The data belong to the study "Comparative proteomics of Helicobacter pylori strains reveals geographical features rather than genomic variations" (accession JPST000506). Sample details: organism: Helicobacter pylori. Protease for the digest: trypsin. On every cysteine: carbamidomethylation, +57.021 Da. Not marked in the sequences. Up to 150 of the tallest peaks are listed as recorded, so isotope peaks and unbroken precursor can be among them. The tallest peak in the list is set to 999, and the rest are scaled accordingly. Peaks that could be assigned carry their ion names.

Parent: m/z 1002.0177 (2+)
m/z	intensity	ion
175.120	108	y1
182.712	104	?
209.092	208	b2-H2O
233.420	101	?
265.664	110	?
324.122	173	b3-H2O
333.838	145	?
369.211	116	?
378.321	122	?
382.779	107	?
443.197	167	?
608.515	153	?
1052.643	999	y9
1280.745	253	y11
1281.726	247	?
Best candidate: EPDFSFNNPEQLLALIR
Match probability: 0.60
Lower-ranked matches: something else, probability 0.40